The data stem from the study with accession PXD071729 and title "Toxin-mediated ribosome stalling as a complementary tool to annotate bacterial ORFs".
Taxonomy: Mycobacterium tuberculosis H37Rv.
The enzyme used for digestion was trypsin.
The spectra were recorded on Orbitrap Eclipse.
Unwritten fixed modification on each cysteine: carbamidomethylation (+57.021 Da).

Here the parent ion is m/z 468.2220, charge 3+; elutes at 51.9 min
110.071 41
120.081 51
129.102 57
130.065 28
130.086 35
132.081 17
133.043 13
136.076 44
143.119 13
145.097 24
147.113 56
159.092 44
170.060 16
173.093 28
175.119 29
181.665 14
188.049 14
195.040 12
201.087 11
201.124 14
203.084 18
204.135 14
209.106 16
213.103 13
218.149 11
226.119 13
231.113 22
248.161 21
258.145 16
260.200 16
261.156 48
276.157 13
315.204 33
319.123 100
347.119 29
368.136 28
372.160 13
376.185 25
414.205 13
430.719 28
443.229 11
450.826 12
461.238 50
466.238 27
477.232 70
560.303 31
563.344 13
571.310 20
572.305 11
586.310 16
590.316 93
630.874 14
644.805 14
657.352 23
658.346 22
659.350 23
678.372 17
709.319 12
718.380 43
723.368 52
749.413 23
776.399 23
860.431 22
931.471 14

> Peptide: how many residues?
A total of 13 residues.

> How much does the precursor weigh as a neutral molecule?
Neutral mass = 3 × (m/z − 1.00728) = 1401.644 Da.

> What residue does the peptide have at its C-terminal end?
Lysine [K].

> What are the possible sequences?
  NGGGWAHYVGQEK [very strong]

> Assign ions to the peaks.
110.071 is imm. H, 129.102 is y1-H2O, 130.086 is y1-NH3, 136.076 is imm. Y, 147.113 is y1, 159.092 is imm. W, 258.145 is y2-H2O, 276.157 is y2, 430.719 is y7 2+, 443.229 is y4-H2O, 461.238 is y4, 466.238 is y8 2+, 560.303 is y5, 644.805 is y12 2+, 723.368 is y6, 860.431 is y7, 931.471 is y8